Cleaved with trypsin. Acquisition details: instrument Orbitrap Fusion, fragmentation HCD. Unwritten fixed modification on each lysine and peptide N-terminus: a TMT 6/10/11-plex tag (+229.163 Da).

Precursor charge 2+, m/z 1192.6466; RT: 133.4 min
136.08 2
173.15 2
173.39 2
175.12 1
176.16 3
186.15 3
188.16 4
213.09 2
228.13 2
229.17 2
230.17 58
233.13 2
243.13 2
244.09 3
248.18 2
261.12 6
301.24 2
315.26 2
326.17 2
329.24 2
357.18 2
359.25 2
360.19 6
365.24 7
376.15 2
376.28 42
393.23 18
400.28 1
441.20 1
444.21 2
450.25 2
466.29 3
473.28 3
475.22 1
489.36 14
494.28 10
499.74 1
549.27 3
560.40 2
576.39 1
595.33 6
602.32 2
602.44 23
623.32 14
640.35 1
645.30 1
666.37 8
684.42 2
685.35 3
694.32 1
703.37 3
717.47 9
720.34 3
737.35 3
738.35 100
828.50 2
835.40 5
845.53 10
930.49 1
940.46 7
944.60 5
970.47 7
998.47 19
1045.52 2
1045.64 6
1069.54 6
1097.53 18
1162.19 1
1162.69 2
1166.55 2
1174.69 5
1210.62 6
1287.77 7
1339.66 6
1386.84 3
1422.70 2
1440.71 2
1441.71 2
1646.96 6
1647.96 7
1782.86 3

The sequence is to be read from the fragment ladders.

Charge 2+ and m/z 1192.6466 put the neutral mass of the precursor at 2383.279 Da.

The y ions, taken from the C-terminus, build up from water plus a proton (19.018):
y1 376.28: +357.26 = K(+229.16)
y2 489.36: +113.08 = L/I
y3 602.44: +113.08 = L/I
y4 717.47: +115.03 = D
y5 845.53: +128.06 = Q
y6 944.60: +99.07 = V
y7 1045.64: +101.04 = T
y8 1174.69: +129.05 = E
y9 1287.77: +113.08 = L/I
y10 1386.84: +99.07 = V
y12 1646.96: +260.12 = tentatively L/I + M(+15.99), or P + Y, order unknown
Delta (MH+ - last y): 737.33 = a stretch that the mass alone does not identify

Reading from the N-terminal end, the b series starts at a proton (1.007):
b1 393.23: +392.22 = Y with the terminal +229.16
b2 494.28: +101.05 = T
b3 623.32: +129.04 = E
b4 738.35: +115.03 = D
b5 835.40: +97.05 = P
b6 998.47: +163.07 = Y
b7 1097.53: +99.06 = V
b8 1210.62: +113.09 = L/I
b9 1339.66: +129.04 = E
b10 1440.71: +101.05 = T
b ion 1782.86: +342.15 = a stretch that the mass alone does not identify
Last b ion to MH+ minus water: 583.42 = a stretch that the mass alone does not identify

Record: peptide YTEDPYVLETVQDLIK, matched; mass 2383.293 Da, calculated. The masses do not tell L from I, so that choice is not read from the ladders.

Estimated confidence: fairly confident, 90%
Assigned peaks: 136.08 immonium Y | 213.09 internal DP | 228.13 internal VQ | 230.17 tag ion | 233.13 internal PY-CO | 243.13 internal LE | 244.09 internal QD | 261.12 internal PY | 357.18 internal QDL | 359.25 y1-NH3 | 360.19 internal PYV | 365.24 a1 | 376.15 internal DPY | 376.28 y1 | 393.23 b1 | 444.21 internal TVQD | 466.29 a2 | 473.28 internal PYVL | 475.22 internal DPYV | 489.36 y2 | 494.28 b2 | 595.33 a3 | 602.32 internal PYVLE | 602.44 y3 | 623.32 b3 | 703.37 internal PYVLET | 717.47 y4 | 720.34 b4-H2O | 738.35 b4 | 828.50 y5-NH3 | 835.40 b5 | 845.53 y5 | 944.60 y6 | 970.47 a6 | 998.47 b6 | 1045.64 y7 | 1069.54 a7 | 1097.53 b7 | 1174.69 y8 | 1210.62 b8 | 1287.77 y9 | 1339.66 b9 | 1386.84 y10 | 1422.70 b10-H2O | 1440.71 b10 | 1441.71 b10 isotope | 1646.96 y12 | 1647.96 y12 isotope | 1782.86 b13